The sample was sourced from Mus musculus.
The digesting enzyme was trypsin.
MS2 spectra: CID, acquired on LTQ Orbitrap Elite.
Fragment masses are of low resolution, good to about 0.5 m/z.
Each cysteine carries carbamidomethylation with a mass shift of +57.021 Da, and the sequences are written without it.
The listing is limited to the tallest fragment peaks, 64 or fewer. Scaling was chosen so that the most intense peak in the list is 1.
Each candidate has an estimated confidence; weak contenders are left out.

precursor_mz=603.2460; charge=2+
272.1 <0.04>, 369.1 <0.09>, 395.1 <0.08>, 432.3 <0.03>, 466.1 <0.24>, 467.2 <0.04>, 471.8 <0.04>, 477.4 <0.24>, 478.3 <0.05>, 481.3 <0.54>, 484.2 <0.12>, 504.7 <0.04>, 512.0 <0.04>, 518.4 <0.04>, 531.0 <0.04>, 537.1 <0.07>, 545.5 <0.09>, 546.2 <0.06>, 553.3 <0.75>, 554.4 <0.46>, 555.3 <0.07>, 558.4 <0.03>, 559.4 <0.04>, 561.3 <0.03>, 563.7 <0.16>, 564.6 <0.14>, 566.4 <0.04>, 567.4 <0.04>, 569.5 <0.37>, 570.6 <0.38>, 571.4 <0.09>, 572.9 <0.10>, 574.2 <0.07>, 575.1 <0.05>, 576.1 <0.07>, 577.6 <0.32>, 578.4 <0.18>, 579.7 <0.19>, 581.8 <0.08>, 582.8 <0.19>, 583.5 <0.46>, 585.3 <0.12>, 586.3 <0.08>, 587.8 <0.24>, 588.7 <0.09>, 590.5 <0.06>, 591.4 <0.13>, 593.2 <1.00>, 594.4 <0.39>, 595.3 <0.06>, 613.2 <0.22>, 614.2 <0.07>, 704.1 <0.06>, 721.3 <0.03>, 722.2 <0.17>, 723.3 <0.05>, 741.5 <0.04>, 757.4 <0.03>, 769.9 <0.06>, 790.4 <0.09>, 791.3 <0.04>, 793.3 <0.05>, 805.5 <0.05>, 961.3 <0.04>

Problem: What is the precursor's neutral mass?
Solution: Taking the proton mass 1.00728 off the m/z and then multiplying by 2 gives 1204.477 Da.

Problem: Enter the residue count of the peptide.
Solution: Residues: 11.

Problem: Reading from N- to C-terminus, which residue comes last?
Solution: Arginine, i.e. R.

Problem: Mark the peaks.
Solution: {"272.1": "y2 +PR", "593.2": "y5 +PGS(+79.97)", "722.2": "y6 +E", "793.3": "y7 +A", "961.3": "y9 +PA", "481.3": "y9 2+", "484.2": "b5", "613.2": "b6 +E", "576.1": "y5-NH3", "395.1": "b4-H2O", "466.1": "b5-H2O", "585.3": "a6", "467.2": "b5-H2O isotope", "614.2": "b6 isotope", "723.3": "y6 isotope"}

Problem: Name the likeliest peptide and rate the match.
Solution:
* EDPAAEPGS(+79.97)PR (99%)